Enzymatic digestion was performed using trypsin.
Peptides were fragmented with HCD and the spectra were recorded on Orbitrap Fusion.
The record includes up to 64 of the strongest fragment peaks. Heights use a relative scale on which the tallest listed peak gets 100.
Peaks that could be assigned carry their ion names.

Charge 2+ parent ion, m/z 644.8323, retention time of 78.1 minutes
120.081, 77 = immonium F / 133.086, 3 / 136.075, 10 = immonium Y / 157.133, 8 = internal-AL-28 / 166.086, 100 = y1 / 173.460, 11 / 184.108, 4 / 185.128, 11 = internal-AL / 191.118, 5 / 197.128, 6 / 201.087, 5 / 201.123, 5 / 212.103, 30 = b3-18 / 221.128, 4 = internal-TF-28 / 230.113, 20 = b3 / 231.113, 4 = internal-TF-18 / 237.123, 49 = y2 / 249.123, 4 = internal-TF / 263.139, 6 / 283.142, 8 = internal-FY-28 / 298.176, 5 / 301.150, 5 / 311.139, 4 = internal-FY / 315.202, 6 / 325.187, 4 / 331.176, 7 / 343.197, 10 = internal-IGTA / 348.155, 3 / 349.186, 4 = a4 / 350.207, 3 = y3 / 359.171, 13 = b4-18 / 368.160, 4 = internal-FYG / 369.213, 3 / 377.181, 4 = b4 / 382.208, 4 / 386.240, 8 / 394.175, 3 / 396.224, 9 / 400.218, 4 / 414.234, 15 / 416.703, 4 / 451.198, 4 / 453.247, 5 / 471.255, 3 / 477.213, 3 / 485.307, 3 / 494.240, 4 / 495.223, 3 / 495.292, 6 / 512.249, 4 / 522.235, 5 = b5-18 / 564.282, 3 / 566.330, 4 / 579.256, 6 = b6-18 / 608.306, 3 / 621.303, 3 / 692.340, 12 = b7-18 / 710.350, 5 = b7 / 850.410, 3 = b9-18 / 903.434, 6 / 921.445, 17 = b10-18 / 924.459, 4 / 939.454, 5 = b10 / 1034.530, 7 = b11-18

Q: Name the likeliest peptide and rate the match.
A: {"GATFYGIGTALAF": "almost certain"}

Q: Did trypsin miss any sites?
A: Count: 0.

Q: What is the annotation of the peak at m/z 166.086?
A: m/z: 166.086 | Ion: y1 | Description: the last residue (F), charge 1+

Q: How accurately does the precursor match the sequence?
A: Error +0.1 ppm vs. calculated m/z 644.8322.